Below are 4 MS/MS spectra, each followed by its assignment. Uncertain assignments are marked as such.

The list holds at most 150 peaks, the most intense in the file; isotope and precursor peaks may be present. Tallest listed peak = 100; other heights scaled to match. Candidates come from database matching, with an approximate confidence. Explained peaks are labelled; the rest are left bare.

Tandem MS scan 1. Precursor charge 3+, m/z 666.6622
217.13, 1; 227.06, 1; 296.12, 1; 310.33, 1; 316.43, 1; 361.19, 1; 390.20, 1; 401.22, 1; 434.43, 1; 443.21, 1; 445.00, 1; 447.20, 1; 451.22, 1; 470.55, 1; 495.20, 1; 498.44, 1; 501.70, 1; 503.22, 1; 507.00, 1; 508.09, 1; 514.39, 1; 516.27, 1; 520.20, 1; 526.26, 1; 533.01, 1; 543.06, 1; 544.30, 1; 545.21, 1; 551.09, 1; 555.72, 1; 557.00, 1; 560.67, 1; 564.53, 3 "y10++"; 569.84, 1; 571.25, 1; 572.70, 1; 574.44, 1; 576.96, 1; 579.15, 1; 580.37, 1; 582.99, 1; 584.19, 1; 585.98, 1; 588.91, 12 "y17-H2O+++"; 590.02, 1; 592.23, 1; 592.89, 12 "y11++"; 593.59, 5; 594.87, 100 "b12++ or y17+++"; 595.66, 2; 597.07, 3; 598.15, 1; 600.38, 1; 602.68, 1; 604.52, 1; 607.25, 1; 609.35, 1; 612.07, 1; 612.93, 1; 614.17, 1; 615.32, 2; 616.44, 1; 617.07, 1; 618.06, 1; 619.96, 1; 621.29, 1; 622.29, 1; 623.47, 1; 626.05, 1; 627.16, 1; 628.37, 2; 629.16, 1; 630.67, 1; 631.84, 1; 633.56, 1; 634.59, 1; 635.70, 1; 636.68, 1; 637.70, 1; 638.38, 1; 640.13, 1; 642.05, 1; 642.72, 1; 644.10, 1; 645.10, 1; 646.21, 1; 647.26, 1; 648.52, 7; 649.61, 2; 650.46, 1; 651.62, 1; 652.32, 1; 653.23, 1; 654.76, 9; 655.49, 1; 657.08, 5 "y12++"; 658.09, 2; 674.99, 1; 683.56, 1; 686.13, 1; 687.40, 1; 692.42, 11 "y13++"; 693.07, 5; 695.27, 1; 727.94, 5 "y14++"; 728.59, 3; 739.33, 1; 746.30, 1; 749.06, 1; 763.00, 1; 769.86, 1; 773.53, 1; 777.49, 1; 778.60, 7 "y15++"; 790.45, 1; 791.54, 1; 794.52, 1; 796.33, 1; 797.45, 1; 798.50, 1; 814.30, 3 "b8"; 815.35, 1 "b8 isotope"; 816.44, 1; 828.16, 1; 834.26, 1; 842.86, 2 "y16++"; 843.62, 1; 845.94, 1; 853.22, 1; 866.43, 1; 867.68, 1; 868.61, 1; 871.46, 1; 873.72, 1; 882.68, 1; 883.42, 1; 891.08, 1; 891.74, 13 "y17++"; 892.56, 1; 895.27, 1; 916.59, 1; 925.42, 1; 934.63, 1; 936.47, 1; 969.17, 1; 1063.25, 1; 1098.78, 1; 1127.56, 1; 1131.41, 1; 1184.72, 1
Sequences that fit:
* DTPETAAQGPYGAHTVQVR (high, 90%)

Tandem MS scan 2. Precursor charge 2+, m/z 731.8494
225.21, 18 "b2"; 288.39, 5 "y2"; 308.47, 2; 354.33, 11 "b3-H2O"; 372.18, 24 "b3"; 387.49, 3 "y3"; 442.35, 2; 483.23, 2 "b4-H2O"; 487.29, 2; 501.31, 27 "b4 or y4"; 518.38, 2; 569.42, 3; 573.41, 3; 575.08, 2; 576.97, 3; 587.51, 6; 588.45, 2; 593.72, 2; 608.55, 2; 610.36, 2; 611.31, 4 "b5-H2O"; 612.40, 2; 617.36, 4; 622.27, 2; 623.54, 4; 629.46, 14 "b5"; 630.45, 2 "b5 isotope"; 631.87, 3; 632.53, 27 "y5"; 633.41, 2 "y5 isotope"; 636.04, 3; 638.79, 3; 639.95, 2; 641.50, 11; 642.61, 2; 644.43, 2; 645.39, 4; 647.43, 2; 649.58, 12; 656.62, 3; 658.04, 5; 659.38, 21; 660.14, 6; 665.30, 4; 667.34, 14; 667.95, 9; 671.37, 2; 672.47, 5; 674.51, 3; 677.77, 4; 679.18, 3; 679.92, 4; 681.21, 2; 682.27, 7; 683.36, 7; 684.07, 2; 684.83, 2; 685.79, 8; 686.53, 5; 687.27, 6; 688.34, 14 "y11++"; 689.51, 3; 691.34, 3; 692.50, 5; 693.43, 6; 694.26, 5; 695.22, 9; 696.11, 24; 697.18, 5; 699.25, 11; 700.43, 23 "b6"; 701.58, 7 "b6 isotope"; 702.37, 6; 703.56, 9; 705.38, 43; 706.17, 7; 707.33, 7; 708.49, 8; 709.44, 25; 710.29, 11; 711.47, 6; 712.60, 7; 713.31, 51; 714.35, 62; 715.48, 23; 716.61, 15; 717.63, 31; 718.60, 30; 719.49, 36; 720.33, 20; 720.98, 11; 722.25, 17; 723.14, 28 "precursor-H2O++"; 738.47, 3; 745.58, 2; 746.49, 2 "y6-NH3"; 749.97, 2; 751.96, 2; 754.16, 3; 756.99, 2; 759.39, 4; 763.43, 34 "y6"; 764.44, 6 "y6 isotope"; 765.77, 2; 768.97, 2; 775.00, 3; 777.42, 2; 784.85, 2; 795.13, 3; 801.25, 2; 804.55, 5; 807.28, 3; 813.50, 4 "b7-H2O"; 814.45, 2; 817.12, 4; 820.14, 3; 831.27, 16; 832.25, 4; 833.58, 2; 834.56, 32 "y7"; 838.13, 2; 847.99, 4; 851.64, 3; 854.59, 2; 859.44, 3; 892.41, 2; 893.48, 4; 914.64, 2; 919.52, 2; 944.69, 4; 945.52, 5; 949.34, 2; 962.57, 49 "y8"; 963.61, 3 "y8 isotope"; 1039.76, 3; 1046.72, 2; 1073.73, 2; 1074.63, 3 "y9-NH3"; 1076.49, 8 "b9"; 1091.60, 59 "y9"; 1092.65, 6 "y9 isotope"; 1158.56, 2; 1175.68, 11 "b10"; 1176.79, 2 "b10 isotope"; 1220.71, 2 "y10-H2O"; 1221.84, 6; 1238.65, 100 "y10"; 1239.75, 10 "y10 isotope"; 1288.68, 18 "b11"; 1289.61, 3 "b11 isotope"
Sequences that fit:
* SHFEQAMMNVIR (very high, 99%)

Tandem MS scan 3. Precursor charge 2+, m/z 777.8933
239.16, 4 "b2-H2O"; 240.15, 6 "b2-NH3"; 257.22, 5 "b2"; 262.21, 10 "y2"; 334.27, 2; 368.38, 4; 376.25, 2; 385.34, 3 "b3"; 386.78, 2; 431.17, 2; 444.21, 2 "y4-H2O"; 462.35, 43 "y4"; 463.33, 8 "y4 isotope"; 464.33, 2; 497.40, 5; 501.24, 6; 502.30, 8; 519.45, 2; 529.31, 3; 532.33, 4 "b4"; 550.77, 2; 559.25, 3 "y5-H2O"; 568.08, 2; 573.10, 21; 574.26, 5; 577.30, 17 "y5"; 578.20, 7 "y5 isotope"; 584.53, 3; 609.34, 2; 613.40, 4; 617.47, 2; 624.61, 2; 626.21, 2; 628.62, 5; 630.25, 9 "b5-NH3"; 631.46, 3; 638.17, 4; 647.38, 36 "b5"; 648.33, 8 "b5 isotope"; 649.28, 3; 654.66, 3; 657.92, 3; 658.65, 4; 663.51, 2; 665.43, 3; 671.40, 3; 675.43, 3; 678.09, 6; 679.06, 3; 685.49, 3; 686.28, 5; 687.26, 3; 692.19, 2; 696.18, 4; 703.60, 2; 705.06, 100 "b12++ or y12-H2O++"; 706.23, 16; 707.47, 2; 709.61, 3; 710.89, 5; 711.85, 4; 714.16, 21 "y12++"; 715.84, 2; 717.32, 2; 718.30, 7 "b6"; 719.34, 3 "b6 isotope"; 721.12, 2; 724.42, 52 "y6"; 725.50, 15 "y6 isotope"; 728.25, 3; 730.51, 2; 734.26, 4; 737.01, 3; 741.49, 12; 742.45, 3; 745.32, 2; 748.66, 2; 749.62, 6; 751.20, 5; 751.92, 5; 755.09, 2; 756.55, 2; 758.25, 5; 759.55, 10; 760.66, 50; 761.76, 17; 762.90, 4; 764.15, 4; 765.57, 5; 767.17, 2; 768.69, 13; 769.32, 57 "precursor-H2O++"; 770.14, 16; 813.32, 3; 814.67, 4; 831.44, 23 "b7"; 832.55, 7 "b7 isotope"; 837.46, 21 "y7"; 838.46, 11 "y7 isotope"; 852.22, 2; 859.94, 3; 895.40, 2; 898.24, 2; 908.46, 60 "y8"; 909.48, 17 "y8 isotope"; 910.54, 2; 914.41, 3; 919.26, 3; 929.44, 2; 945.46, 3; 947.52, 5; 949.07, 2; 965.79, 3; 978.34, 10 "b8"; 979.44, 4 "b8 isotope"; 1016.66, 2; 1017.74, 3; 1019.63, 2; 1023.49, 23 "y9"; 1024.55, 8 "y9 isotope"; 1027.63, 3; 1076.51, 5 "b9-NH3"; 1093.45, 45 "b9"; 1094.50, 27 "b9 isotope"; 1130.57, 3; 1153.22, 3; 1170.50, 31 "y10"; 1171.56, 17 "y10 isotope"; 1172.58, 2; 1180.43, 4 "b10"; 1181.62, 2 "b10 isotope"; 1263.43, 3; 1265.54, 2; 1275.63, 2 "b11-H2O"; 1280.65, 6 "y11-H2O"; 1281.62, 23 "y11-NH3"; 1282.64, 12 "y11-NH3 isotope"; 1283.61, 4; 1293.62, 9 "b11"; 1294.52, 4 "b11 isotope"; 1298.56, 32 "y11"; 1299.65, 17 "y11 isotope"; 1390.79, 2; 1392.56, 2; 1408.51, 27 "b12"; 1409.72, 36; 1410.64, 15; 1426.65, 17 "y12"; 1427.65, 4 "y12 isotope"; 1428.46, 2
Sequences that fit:
* KQQFDAIFDSLDK (very high, 99%)

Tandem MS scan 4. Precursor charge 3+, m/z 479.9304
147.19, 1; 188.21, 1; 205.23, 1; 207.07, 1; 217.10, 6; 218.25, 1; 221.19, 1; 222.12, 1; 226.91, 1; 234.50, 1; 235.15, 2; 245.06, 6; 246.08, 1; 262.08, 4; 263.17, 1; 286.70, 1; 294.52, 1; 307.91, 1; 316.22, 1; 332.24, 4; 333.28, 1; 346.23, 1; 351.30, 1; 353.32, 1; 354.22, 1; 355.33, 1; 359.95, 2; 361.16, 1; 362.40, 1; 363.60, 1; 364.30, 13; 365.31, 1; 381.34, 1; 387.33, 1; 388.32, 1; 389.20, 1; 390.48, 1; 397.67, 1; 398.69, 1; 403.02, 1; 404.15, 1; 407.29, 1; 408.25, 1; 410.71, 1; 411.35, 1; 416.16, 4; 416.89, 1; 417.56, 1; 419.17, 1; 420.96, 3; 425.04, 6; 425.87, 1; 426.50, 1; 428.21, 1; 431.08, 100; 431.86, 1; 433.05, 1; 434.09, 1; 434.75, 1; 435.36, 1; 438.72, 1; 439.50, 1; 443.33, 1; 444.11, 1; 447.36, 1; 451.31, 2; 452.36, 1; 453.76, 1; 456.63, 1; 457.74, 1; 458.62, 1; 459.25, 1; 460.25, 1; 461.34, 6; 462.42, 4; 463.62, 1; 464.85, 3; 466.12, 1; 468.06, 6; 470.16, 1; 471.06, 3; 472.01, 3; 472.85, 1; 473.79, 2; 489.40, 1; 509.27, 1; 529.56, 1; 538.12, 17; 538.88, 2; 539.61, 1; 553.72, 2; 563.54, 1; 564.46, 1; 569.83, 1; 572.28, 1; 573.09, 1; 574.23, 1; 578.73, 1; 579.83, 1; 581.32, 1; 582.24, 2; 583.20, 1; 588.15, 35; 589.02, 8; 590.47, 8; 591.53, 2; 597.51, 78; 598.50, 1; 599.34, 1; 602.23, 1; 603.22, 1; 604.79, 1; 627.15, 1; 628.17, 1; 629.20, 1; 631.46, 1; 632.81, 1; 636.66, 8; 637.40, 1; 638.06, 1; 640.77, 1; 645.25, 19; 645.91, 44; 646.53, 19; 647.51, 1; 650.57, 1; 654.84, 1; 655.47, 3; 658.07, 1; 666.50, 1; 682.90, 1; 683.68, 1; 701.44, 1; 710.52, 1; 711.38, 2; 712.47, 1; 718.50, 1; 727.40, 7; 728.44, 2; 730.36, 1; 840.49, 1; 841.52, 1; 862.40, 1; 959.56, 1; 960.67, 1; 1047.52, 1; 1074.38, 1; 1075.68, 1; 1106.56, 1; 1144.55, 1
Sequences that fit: unidentified

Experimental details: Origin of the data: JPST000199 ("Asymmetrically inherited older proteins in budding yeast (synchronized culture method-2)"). The sample was obtained from Saccharomyces cerevisiae. Protein digestion was performed with trypsin. The data come from LTQ Orbitrap. MS2 resolution: low (0.5 m/z tolerance).